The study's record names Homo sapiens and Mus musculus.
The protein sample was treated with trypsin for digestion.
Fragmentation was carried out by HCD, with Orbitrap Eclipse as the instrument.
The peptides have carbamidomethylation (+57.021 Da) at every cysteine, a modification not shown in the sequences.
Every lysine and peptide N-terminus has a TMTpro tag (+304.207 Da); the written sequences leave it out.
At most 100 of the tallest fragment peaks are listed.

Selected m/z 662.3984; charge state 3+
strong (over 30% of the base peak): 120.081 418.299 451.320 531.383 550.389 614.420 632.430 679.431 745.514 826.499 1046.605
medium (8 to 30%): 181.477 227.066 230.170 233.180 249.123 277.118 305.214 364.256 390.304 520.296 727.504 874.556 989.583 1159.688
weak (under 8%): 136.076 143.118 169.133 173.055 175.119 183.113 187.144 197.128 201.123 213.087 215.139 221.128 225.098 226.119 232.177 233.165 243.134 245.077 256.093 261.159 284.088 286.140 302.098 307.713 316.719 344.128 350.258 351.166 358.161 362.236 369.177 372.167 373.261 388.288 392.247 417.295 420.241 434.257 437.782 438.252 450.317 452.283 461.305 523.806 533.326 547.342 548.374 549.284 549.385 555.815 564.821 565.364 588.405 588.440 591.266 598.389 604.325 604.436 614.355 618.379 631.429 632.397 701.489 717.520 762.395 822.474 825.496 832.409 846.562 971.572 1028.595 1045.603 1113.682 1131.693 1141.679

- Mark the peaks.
  451.320 y1 +K, 550.389 y2 +V, 679.431 y3 +E, 826.499 y4 +F, 418.299 b1 +I, 531.383 b2 +L, 632.430 b3 +T, 745.514 b4 +I, 874.556 b5 +E, 989.583 b6 +D, 1046.605 b7 +G, 1159.688 b8 +I, 614.420 b3-H2O, 727.504 b4-H2O, 971.572 b6-H2O, 1028.595 b7-H2O, 1141.679 b8-H2O, 390.304 a1, 604.436 a3, 717.520 a4, 846.562 a5, 1131.693 a8, 173.055 DG internal, 187.144 LT-CO internal, 197.128 LT-H2O internal, 215.139 LT internal, 227.066 ED-H2O internal, 233.165 IF-CO internal, 243.134 IE internal, 245.077 ED internal, 249.123 FE-CO internal, 261.159 IF internal, 277.118 FE internal, 284.088 EDG-H2O internal, 286.140 DGI internal, 302.098 EDG internal, 358.161 IED internal, 120.081 imm F, 305.214 whole tag

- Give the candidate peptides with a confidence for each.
  ILTIEDGIFEVK
Est. probability: 0.99